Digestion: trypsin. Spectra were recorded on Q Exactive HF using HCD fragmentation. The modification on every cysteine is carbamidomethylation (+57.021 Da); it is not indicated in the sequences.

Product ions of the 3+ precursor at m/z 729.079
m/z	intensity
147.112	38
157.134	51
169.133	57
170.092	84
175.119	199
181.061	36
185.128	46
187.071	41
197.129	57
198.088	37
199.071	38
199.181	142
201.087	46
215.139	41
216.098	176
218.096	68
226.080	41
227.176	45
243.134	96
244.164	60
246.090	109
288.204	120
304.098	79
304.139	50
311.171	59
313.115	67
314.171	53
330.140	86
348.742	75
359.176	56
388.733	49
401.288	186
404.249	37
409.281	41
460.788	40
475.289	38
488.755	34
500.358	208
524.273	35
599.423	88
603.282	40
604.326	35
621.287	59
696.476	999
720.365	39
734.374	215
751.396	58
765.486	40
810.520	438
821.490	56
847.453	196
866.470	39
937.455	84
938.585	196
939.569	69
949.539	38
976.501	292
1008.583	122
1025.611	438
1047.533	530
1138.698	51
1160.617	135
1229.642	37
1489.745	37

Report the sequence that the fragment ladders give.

The precursor at m/z 729.079 with charge 3+ has a neutral mass of 2184.215 Da.

We read the y series from the C-terminus, starting from water plus a proton (19.018):
y1 175.119: +156.101 = R
y2 288.204: +113.085 = L/I
y3 401.288: +113.084 = L/I
y4 500.358: +99.070 = V
y5 599.423: +99.065 = V
y6 696.476: +97.053 = P
y7 810.520: +114.044 = N
y8 938.585: +128.065 = Q
y9 1025.611: +87.026 = S
y10 1138.698: +113.087 = L/I
From the last y ion to the whole peptide (MH+): 1046.52 = a stretch that the mass alone does not identify

From the N-terminus, the b series, with one proton (1.007) as its origin:
b? 621.287: +620.280 = a stretch that the mass alone does not identify
b? 734.374: +113.087 = L/I
b? 847.453: +113.079 = L/I
b? 976.501: +129.048 = E
b? 1047.533: +71.032 = A
b? 1160.617: +113.084 = L/I
b? 1489.745: +329.128 = a stretch that the mass alone does not identify

From these steps alone: (620.280 Da)LLEALSQNPVVLLR. I and L are not distinguished.

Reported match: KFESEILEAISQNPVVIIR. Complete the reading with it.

The gap of 620.280 is KFESE, calculated 620.281.
Its calculated mass is 2184.215 Da, and the precursor gives 2184.215.

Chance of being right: 99%
Assigned peaks: [(175.12, "y1"), (288.20, "y2"), (401.29, "y3"), (500.36, "y4"), (599.42, "y5"), (696.48, "y6"), (348.74, "y6++"), (810.52, "y7"), (938.59, "y8"), (1025.61, "y9"), (1138.70, "y10"), (621.29, "b5"), (734.37, "b6"), (847.45, "b7"), (976.50, "b8"), (488.76, "b8++"), (1047.53, "b9"), (524.27, "b9++"), (1160.62, "b10"), (1489.75, "b13"), (1008.58, "y9-NH3"), (603.28, "b5-H2O"), (359.18, "b6-NH3++"), (1229.64, "b11-H2O"), (157.13, "internal AI-CO"), (169.13, "internal PV-CO"), (185.13, "internal AI"), (197.13, "internal PV"), (198.09, "internal SQ-H2O"), (199.18, "internal IL-CO"), (201.09, "internal EA"), (215.14, "internal EI-CO"), (216.10, "internal SQ"), (227.18, "internal IL"), (243.13, "internal EI"), (311.17, "internal NPV"), (314.17, "internal LEA"), (330.14, "internal SQN"), (409.28, "internal PVVI")]